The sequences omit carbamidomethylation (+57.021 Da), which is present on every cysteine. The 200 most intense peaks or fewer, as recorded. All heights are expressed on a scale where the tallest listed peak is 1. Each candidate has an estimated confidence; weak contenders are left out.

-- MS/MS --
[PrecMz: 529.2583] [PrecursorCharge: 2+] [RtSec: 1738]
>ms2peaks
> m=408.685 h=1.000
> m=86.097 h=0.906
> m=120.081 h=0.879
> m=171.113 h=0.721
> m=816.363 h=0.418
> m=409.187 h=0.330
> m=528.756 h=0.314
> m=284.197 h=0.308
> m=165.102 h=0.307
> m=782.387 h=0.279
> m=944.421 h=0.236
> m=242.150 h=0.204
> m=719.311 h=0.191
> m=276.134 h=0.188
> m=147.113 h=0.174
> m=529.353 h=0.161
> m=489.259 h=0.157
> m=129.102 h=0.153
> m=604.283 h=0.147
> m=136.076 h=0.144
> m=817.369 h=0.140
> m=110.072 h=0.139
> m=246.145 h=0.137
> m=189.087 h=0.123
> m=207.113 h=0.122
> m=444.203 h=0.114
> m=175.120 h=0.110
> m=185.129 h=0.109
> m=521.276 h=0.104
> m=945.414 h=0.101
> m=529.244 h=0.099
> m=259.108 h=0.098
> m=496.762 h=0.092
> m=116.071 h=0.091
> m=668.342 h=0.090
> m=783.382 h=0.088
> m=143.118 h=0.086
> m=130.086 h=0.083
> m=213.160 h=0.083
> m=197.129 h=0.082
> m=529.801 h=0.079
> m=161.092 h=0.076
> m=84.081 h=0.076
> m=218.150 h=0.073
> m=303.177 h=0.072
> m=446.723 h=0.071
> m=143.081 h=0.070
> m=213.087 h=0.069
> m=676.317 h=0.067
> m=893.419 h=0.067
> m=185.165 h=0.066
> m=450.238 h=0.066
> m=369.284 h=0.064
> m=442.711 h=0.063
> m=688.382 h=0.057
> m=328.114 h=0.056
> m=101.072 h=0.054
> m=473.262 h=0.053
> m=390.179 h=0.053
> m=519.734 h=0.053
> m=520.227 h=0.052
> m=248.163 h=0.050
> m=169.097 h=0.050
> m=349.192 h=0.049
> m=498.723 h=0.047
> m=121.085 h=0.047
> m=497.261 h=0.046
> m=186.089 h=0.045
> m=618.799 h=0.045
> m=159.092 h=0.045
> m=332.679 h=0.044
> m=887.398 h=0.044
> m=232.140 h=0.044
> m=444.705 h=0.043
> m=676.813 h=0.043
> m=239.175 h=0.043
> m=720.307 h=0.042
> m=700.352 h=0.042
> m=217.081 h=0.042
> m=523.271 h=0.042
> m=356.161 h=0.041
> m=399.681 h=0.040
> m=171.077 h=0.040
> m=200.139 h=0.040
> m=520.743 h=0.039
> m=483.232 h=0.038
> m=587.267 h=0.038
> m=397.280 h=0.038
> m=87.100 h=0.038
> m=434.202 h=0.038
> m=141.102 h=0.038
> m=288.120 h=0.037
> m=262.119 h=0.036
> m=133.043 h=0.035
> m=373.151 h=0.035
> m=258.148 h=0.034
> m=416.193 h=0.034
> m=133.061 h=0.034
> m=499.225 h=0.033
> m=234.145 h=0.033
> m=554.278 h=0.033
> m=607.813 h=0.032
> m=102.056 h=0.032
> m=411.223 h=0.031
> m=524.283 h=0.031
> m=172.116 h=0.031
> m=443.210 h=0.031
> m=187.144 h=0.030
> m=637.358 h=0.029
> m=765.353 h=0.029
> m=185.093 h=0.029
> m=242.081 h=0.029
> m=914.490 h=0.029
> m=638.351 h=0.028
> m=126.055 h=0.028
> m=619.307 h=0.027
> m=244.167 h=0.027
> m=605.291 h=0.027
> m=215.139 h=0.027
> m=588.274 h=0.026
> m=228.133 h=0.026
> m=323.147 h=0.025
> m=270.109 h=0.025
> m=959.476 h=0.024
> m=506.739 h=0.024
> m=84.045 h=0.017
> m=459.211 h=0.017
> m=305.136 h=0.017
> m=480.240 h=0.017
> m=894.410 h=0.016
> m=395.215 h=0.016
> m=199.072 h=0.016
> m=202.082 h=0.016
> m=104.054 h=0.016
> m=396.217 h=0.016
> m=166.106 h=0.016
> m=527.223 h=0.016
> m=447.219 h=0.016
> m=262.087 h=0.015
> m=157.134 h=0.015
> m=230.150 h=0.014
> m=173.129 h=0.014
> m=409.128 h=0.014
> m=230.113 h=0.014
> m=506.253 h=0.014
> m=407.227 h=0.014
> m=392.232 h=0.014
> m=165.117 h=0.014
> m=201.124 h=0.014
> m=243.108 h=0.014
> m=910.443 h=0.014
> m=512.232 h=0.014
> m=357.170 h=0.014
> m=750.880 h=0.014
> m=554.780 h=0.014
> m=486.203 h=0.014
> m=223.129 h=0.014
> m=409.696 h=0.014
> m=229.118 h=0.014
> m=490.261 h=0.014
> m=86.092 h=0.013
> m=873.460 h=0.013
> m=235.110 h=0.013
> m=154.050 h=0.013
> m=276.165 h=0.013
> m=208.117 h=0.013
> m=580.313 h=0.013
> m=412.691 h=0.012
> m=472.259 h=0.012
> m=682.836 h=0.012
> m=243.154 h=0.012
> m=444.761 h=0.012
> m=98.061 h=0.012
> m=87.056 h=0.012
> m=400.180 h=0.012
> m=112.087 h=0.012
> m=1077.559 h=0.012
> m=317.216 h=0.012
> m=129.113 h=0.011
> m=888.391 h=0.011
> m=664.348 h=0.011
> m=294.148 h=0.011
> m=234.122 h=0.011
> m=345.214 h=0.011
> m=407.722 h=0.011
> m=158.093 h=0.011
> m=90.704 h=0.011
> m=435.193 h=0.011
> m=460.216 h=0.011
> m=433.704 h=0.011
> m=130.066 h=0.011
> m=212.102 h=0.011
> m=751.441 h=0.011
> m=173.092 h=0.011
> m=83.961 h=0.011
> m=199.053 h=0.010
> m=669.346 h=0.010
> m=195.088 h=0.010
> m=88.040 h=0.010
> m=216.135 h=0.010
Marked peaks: 175.120 y1 +R | 232.140 y2 +G | 303.177 y3 +A | 489.259 y4 +W | 604.283 y5 +D | 719.311 y6 +D | 816.363 y7 +P | 408.685 y7++ | 887.398 y8 +A | 444.203 y8++ | 944.421 y9 +G | 171.113 b2 +IG | 242.150 b3 +A | 158.093 y1-NH3 | 399.681 y7-H2O++ | 143.118 a2 | 141.102 internal-AP-CO | 169.097 internal-AP | 185.093 internal-PD-CO | 213.087 internal-PD | 328.114 internal-PDD | 373.151 internal-DWA | 86.097 Imm-L/I | 88.040 Imm-D | 112.087 Imm-R-NH3 | 129.113 Imm-R | 159.092 Imm-W | 87.100 Imm-L/I M+1 | 172.116 b2 M+1 | 243.154 b3 M+1 | 400.180 y7-H2O++ M+1 | 409.187 y7++ M+1 | 444.705 y8++ M+1 | 490.261 y4 M+1 | 605.291 y5 M+1 | 817.369 y7 M+1
Peptide: IGAPDDWAGR
P(correct): 0.99
Formula: C46H68N14O15; Calculated monoisotopic mass: 1056.4989 Da; Precursor mass error: +3.0 ppm; Intensity explained: 39%; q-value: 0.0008; From protein: Pathogenesis-related protein 5-like (PSYICH_LOCUS6221, A0A9P0CP84); Protein positions: 62-71; Protein's organism: Psylliodes chrysocephalus; Neutral mass: 1056.502 Da; Peptide ends: one end was not made by the enzyme

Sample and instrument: Biological source: Psylliodes chrysocephalus. Conditions of this sample: material: whole body, adult females (pool of 4). The digest was prepared with trypsin. MS instrument: Q Exactive | fragmentation: HCD.